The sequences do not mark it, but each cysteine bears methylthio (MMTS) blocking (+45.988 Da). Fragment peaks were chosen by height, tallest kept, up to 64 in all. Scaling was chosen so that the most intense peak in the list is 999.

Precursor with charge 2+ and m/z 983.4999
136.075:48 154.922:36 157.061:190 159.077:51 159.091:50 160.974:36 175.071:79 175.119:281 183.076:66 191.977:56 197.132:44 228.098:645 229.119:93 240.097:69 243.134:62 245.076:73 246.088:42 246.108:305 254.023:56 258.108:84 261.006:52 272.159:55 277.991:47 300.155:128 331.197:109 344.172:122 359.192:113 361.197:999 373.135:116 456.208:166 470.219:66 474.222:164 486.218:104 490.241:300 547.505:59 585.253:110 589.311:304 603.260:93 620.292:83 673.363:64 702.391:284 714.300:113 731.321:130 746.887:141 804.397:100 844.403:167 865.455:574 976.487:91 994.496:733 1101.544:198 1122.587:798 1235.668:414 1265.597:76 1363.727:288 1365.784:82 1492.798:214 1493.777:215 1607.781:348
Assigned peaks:
ion	m/z
immonium Y	136.075
b2-H2O+	157.061
SA internal	159.077
immonium W	159.091
b2+	175.071
y1+	175.119
b3-H2O+	228.098
LD internal	229.119
EQ-H2O internal	240.097
DE internal	245.076
b3+	246.108
EQ internal	258.108
SAL internal	272.159
ALD internal	300.155
a4+	331.197
y2-NH3+	344.172
b4+	359.192
y2+	361.197
DEQ internal	373.135
b5-H2O+	456.208
b5+	474.222
LDEQ internal	486.218
y3+	490.241
b6-H2O+	585.253
y4+	589.311
b6+	603.260
y10-H2O++	673.363
y5+	702.391
b7-NH3+	714.300
b7+	731.321
y11++	746.887
y12++	804.397
b8+	844.403
y6+	865.455
y7-H2O+	976.487
y7+	994.496
b10+	1101.544
y8+	1122.587
y9+	1235.668
y10+	1363.727
y11+	1492.798
y12+	1607.781
Likeliest peptide: SSALDEQLKEYIVEWR [99%]
Elemental formula: C88H136N22O29 | Calculated monoisotopic mass: 1964.9844 Da | Precursor mass error: +0.5 ppm | Share of listed intensity explained: 90% | Bond coverage: 14 of 15 | Source protein: Troponin T isoform X4 (LOC103514096, A0A3Q0J8A6) | Protein positions: 42-57 | Species: Diaphorina citri | Precursor neutral mass: 1964.985 Da

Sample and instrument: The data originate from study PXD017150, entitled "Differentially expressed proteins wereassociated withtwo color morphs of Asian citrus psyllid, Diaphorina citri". The sample material stems from Diaphorina citri. The digestion used trypsin. The instrument in this experiment was Q Exactive.